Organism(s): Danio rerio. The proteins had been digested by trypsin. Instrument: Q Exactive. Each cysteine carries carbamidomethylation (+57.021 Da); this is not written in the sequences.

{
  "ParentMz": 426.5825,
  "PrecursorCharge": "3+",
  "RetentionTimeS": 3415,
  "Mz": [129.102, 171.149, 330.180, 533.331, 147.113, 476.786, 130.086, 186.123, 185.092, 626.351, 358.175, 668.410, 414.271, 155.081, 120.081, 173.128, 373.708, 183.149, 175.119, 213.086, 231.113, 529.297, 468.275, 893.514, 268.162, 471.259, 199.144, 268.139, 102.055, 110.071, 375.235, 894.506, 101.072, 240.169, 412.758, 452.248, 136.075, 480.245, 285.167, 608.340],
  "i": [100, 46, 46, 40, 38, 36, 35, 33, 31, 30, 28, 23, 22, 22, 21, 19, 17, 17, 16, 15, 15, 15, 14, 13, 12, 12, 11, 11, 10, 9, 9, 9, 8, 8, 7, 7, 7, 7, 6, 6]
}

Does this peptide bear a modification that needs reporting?
No, none.

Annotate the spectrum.
y9 2+ at 533.331, y8 2+ at 476.786, a2 at 185.092, y6 at 668.410, y1 at 175.119, b2 at 213.086, y8-NH3 2+ at 468.275, y3 at 375.235, imm Q at 101.072, y7 2+ at 412.758

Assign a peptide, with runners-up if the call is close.
DPIQRPPVISR
P(correct): 99%
Also possible: -

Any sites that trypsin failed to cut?
There are none.

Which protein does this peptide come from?
Collagen alpha-1(XVIII) chain (col18a1a, A0A8M9QJR2), residues 569 to 579.

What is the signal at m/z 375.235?
The ion observed at m/z 375.235 is y3. It represents the last 3 residues (ISR), charge 1+.